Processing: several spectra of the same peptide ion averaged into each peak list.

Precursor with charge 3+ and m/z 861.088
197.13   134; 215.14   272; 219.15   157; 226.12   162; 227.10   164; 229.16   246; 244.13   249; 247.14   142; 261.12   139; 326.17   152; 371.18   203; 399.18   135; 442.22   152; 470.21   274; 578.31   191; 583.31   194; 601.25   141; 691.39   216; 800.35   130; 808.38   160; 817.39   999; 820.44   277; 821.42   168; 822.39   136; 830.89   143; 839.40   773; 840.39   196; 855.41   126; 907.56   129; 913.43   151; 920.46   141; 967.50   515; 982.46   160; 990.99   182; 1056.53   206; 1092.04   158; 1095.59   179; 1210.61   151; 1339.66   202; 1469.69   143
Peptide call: FGGHAMAAGLSLEEDKFELFQQR
Chance of being right: 99%
Modifications: none
Explained intensity: 43%
Bond coverage: 12 of 22
Residues the ladder does not order: F1-H4, A7-G9, S11-E13, F20-R23
Peak assignments:
197.13   134 (?); 215.14   272 (?); 219.15   157 (?); 226.12   162 (?); 227.10   164 (?); 229.16   246 (?); 244.13   249 (?); 247.14   142 (?); 261.12   139 (?); 326.17   152 (?); 371.18   203 (a4); 399.18   135 (b4); 442.22   152 (a5); 470.21   274 (b5); 578.31   191 (y4); 583.31   194 (?); 601.25   141 (b6); 691.39   216 (y5); 800.35   130 (b9); 808.38   160 (?); 817.39   999 (?); 820.44   277 (y6); 821.42   168 (?); 822.39   136 (?); 830.89   143 (?); 839.40   773 (?); 840.39   196 (?); 855.41   126 (precursor-NH3^3); 907.56   129 (?); 913.43   151 (b10); 920.46   141 (?); 967.50   515 (y7); 982.46   160 (b11-H2O); 990.99   182 (y17^2); 1056.53   206 (y18^2); 1092.04   158 (y19^2); 1095.59   179 (y8); 1210.61   151 (y9); 1339.66   202 (y10); 1469.69   143 (?)

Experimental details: The specimen is from Escherichia coli. Fragmentation technique: HCD.